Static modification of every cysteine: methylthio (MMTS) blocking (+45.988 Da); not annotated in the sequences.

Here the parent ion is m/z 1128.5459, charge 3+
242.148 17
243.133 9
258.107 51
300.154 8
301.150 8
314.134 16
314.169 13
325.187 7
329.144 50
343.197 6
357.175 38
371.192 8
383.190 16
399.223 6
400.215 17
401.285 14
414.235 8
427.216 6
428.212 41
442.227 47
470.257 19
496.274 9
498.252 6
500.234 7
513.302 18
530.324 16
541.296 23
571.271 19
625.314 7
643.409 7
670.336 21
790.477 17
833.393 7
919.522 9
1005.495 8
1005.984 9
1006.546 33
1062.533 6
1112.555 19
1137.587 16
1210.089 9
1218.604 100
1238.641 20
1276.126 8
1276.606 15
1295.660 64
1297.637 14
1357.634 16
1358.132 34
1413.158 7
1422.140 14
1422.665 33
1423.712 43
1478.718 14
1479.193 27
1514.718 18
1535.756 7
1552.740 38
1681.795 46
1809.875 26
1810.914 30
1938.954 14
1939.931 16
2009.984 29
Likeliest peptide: VAADALEYDPDTIAEKEEQGTMSEFIELLR
Est. probability: 99%
Other possibilities: none in contention
Modified residues: none
Molecular formula: C147H231N35O54S
Precursor error: +1.0 ppm
Cleavages seen: 23 of 29
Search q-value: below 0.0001
Protein match: Transcription elongation factor SPT6 (SPT6, P23615)
Protein positions: 1032-1061
Neutral mass: 3382.616 Da
Fragment matches: b3 242.148, int LE 243.133, int EQ 258.107, int DAL 300.154, int PDT 314.134, int ALE 314.169, int AADA 329.144, b4 357.175, int ADAL 371.192, a5 400.215, y3 401.285, int PDTI 427.216, b5 428.212, int PDTIA 498.252, y4-NH3 513.302, y4 530.324, b6 541.296, y5 643.409, b7 670.336, y6 790.477, b8 833.393, y7 919.522, y17++ 1005.495, y8 1006.546, y19++ 1112.555, y9 1137.587, y21-NH3++ 1210.089, y21++ 1218.604, y10 1238.641, y22++ 1276.126, y11 1295.660, y23++ 1357.634, y23++ iso1 1358.132, y24-H2O++ 1413.158, y24++ 1422.140, y12 1423.712, y25++ 1478.718, y13-NH3 1535.756, y13 1552.740, y14 1681.795, y15 1809.875, y16 1938.954, y17 2009.984

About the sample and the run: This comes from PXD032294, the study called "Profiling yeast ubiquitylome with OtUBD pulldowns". The sample originates from Saccharomyces cerevisiae. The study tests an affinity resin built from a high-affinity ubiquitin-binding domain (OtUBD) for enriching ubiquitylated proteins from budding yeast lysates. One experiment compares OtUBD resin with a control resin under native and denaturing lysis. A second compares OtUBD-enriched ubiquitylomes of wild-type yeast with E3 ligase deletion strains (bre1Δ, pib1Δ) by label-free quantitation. The proteins were cleaved with trypsin. The instrument in this experiment was Q Exactive.